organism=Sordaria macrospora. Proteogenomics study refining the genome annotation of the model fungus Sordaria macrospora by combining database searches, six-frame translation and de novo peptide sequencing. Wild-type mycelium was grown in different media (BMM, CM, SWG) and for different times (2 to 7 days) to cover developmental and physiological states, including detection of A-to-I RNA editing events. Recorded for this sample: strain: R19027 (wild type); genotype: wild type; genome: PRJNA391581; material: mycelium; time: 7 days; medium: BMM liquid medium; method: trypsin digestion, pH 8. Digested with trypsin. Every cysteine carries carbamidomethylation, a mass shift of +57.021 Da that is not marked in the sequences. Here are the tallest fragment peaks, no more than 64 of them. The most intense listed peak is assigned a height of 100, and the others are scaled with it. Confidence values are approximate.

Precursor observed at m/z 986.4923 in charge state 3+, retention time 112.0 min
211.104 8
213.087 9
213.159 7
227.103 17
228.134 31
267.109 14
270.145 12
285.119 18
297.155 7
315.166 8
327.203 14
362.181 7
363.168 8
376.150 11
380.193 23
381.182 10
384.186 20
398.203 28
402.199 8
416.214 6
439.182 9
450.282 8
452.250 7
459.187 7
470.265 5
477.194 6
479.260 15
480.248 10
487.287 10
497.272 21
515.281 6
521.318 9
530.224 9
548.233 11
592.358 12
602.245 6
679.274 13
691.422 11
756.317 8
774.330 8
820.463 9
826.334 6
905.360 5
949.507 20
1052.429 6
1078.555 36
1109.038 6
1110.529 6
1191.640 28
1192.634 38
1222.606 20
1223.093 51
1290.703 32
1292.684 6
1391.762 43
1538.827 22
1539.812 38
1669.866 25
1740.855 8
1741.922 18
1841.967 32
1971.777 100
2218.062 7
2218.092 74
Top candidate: LNSTVPEPDYTAMFTVIEEEVAAFKR (prob. 0.99)
Mods: none
Molecular formula: C133H205N31O43S
Error: +0.8 ppm
Intensity explained: 48%
Protein: adenosine deaminase (SMACR_07514, A0A8S9A2S0)
Species: Sordaria macrospora
Observed mass: 2956.455 Da
Order taken from the database: L1-N2, P6-E7, P8-Y10, T11-A12, F24-R26
Fragment matches: 450.282 -> y(3) +FKR; 521.318 -> y(4) +A; 592.358 -> y(5) +A; 691.422 -> y(6) +V; 820.463 -> y(7) +E; 949.507 -> y(8) +E; 1078.555 -> y(9) +E; 1191.640 -> y(10) +I; 1290.703 -> y(11) +V; 1391.762 -> y(12) +T; 1538.827 -> y(13) +F; 1669.866 -> y(14) +M; 1841.967 -> y(16) +TA; 1109.038 -> y(19)++ +PDY; 228.134 -> b(2) +LN; 315.166 -> b(3) +S; 416.214 -> b(4) +T; 515.281 -> b(5) +V; 211.104 -> b(2)-NH3; 297.155 -> b(3)-H2O; 398.203 -> b(4)-H2O; 497.272 -> b(5)-H2O; 487.287 -> a(5); 376.150 -> int. PDY; 402.199 -> int. NSTV; 439.182 -> int. PEPD; 477.194 -> int. PDYT; 548.233 -> int. PDYTA; 602.245 -> int. PEPDY; 679.274 -> int. PDYTAM; 1192.634 -> y(10) iso1